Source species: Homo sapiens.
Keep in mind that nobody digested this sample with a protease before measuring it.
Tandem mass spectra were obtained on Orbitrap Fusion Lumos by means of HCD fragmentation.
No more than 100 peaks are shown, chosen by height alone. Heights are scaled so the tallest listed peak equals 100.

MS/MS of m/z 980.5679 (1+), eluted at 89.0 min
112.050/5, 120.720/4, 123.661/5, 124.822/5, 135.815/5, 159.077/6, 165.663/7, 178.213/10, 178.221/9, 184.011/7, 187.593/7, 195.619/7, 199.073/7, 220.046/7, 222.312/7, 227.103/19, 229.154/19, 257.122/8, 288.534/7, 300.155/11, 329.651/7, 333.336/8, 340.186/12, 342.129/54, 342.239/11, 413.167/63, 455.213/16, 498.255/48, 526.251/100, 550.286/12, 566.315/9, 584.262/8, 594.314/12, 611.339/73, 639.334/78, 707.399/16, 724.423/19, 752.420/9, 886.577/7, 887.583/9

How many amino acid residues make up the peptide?
A total of 9 residues.

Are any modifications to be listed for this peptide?
No reportable modification.

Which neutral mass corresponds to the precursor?
979.561 Da, i.e. (m/z − 1.00728) × 1.

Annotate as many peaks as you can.
mz,ion
526.251,b5+
639.334,b6+
611.339,a6+
413.167,internal-PEDA
342.129,internal-PED
498.255,a5+
724.423,a7+
229.154,y2+
455.213,b4+
340.186,b3+
300.155,internal-DAI
342.239,y3+
752.420,b7+

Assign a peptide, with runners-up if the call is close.
LPEDAILPL
Confidence: 0.99